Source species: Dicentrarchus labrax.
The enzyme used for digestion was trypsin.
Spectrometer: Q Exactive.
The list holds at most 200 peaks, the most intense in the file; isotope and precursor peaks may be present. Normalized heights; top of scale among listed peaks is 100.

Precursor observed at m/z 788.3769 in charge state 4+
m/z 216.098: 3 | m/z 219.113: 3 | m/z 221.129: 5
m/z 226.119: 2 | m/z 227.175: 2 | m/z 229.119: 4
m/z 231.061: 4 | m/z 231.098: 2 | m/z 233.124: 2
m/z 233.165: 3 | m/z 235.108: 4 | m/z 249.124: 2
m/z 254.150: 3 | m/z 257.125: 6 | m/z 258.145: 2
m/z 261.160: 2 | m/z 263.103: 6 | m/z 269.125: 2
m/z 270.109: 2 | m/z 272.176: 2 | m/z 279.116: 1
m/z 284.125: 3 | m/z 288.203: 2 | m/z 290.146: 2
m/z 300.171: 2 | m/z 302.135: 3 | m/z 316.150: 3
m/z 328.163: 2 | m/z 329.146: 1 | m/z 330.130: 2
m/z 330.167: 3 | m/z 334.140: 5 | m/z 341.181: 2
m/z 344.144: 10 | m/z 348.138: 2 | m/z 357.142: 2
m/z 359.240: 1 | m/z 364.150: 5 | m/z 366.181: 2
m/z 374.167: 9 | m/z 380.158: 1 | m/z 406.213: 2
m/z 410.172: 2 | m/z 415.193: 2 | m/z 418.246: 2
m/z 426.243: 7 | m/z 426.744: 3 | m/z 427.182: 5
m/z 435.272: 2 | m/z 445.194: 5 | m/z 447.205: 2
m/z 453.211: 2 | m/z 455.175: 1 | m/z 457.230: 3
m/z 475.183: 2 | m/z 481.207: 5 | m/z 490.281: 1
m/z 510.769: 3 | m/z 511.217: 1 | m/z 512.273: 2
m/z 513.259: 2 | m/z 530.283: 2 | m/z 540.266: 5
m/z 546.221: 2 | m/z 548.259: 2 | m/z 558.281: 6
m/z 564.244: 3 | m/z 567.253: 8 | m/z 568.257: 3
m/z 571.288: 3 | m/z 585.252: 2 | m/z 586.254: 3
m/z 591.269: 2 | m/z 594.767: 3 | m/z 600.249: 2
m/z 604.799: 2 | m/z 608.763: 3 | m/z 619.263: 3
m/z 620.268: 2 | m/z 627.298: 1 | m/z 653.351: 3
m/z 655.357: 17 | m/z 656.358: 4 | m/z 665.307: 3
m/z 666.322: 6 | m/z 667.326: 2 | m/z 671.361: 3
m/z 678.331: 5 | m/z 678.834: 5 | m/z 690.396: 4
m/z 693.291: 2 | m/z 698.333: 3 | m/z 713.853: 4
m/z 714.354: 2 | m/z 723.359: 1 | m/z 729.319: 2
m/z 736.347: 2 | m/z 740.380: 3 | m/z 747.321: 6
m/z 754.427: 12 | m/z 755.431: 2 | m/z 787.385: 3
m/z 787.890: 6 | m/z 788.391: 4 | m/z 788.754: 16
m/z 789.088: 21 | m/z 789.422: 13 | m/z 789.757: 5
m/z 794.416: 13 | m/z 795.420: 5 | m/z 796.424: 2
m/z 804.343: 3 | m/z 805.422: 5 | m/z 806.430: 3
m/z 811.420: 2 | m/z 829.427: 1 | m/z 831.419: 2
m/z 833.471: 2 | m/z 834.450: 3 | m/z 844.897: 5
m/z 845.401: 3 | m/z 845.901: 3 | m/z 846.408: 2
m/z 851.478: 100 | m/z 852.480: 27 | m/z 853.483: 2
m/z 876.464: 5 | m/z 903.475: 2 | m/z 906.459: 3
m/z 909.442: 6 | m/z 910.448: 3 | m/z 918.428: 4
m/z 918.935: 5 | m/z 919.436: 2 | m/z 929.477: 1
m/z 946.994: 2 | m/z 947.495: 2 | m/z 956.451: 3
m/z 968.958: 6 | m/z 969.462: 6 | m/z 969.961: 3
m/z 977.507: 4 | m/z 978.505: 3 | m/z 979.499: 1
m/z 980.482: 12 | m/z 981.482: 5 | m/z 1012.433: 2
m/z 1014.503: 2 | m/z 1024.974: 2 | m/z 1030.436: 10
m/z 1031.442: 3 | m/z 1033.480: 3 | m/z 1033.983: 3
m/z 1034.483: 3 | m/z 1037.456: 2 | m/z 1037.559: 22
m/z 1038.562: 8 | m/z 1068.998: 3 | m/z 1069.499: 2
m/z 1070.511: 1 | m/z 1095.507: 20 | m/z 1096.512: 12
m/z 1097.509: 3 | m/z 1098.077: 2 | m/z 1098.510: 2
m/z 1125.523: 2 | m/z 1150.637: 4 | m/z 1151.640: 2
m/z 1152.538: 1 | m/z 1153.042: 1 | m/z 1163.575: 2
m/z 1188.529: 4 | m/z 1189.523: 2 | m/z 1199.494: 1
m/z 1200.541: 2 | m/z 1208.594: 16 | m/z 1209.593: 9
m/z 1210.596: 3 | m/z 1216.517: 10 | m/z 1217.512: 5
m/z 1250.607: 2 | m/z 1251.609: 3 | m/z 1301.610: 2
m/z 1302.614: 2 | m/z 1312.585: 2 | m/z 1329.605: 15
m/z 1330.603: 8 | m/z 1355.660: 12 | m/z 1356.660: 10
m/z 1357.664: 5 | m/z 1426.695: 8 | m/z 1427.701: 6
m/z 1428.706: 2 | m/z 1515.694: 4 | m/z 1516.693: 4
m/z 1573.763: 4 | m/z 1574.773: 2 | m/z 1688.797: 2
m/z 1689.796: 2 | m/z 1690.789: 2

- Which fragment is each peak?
  290.146: y2 +DR; 453.211: y3 +Y; 567.253: y4 +N; 666.322: y5 +V; 794.416: y6 +K; 909.442: y7 +D; 980.482: y8 +A; 1095.507: y9 +D; 548.259: y9 2+; 1208.594: y10 +I; 604.799: y10 2+; 1355.660: y11 +F; 678.331: y11 2+; 1426.695: y12 +A; 713.853: y12 2+; 1573.763: y13 +F; 1688.797: y14 +D; 844.897: y14 2+; 918.428: y15 2+ +F; 968.958: y16 2+ +T; 1033.480: y17 2+ +E; 1068.998: y18 2+ +A; 330.167: b3 +TLD; 445.194: b4 +D; 558.281: b5 +L; 671.361: b6 +L; 829.427: b8 +SA; 1014.503: b10 +GQ; 1024.974: y17-NH3 2+; 1152.538: y20-H2O 2+; 427.182: b4-H2O; 540.266: b5-H2O; 653.351: b6-H2O; 740.380: b7-H2O; 811.420: b8-H2O; 530.283: a5; 216.098: SAG internal; 257.125: AGQ internal; 284.125: AET-H2O internal; 302.135: AET internal; 328.163: AGQA internal; 329.146: QAE internal; 334.140: DFA internal; 344.144: LDD internal; 364.150: TFD internal; 366.181: FAF internal; 410.172: FDF internal; 457.230: LDDL internal; 481.207: FDFA internal; 511.217: TFDF internal; 568.257: y4 13C; 667.326: y5 13C; 678.834: y11 2+ 13C; 714.354: y12 2+ 13C; 795.420: y6 13C; 796.424: y6 13C2; 845.401: y14 2+ 13C; 845.901: y14 2+ 13C2; 846.408: y14 2+ 13C3; 910.448: y7 13C; 918.935: y15 2+ 13C; 919.436: y15 2+ 13C2; 969.462: y16 2+ 13C; 969.961: y16 2+ 13C2; 981.482: y8 13C; 1033.983: y17 2+ 13C; 1034.483: y17 2+ 13C2; 1069.499: y18 2+ 13C; 1096.512: y9 13C; 1097.509: y9 13C2; 1098.510: y9 13C3; 1153.042: y20-H2O 2+ 13C; 1209.593: y10 13C; 1210.596: y10 13C2; 1356.660: y11 13C; 1357.664: y11 13C2; 1427.701: y12 13C; 1428.706: y12 13C2; 1574.773: y13 13C; 1689.796: y14 13C; 1690.789: y14 13C2

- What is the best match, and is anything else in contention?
  TLDDLLSAGQAETFDFAFIDADKVNYDR, probability 99%

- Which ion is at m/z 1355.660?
  The ion observed at m/z 1355.660 is y11. It represents the last 11 residues (FIDADKVNYDR), charge 1+.

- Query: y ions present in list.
  y2, y3, y4, y5, y6, y7, y8, y9, y10, y11, y12, y13, y14, y15, y16, y17 and y18.